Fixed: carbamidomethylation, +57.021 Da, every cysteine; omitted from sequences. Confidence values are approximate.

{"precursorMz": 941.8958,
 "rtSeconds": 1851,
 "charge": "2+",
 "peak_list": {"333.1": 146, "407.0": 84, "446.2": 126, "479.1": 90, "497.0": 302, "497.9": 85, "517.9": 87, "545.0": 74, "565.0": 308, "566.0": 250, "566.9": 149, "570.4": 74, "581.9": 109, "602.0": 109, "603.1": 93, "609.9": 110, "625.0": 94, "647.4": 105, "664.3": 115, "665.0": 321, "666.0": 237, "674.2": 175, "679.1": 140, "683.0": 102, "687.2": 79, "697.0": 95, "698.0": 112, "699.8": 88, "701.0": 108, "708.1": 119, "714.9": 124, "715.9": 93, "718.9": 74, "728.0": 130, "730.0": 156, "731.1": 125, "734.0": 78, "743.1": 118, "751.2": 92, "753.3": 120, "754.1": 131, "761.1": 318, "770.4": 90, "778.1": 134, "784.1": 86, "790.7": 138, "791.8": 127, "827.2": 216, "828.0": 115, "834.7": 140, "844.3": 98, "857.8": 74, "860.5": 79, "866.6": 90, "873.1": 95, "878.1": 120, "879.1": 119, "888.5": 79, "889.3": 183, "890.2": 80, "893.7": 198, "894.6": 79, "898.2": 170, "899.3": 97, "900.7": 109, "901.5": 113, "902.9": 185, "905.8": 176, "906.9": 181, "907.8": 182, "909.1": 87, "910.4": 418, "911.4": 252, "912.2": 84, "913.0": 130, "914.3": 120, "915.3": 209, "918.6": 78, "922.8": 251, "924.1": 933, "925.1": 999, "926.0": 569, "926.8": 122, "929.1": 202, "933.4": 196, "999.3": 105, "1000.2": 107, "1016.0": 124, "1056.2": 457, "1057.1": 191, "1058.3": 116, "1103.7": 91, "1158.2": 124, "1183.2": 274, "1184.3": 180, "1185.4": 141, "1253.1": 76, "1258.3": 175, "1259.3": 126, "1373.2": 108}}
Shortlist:
* YGSSDDTTGGDYVSTETK | 0.90
Monoisotopic mass: 1881.7752 Da
Bonds covered: 5 of 17
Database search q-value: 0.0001
Order taken from the database: Y1-D5, T7-G9, G10-Y12, S14-K18
Peak assignments: {"y5": 565.0, "b6": 625.0, "y6": 664.3, "y13^2": 687.2, "a7": 698.0, "b7-H2O": 708.1, "y7 or b8": 827.2, "y9": 999.3, "b11 or y10": 1056.2, "y12": 1258.3, "y12 iso1": 1259.3}

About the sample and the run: Protease: trypsin. Dissociation method: CID. Fragment masses are of low resolution, good to about 0.5 m/z.